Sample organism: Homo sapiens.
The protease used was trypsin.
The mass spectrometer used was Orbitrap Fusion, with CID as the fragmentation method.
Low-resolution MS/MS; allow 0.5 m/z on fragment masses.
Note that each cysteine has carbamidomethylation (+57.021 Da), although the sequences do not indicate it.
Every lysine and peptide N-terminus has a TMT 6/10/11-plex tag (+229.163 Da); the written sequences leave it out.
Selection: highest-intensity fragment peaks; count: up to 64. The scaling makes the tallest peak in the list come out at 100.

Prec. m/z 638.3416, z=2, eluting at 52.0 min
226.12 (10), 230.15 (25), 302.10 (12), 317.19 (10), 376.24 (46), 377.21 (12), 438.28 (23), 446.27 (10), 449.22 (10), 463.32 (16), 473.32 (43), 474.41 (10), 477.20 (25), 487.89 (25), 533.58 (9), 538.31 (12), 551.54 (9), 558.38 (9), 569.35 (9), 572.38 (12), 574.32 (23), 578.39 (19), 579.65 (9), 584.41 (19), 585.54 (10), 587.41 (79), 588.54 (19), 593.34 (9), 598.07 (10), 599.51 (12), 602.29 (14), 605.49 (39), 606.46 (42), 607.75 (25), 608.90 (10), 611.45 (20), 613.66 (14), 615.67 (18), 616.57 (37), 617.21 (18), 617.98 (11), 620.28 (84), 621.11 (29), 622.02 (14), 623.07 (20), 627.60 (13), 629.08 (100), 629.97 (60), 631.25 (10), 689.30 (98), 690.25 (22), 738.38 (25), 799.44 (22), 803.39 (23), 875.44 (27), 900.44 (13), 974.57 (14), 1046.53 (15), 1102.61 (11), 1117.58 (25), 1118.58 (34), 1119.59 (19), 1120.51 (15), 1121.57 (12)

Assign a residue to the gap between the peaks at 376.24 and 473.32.
Measured gap 97.08 versus residue mass 97.05: a match to proline (P).

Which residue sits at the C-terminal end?
K, that is, lysine.

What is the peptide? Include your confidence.
SCPDNPK, 99%

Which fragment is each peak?
m/z 629.08: precursor-H2O++
m/z 689.30: b4+
m/z 587.41: y3+
m/z 376.24: y1+
m/z 473.32: y2+
m/z 477.20: b2+
m/z 803.39: b5+
m/z 574.32: b3+
m/z 799.44: y5+
m/z 690.25: b4+ iso1
m/z 588.54: y3+ iso1
m/z 900.44: b6+
m/z 377.21: y1+ iso1
m/z 449.22: a2+
m/z 317.19: b1+
m/z 474.41: y2+ iso1
m/z 569.35: y3-H2O+

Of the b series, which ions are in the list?
b1, b2, b3, b4, b5 and b6.

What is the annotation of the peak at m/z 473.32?
The signal at m/z 473.32 is annotated y2+: the last 2 residues (PK), charge 1+.

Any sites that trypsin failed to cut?
Zero missed sites.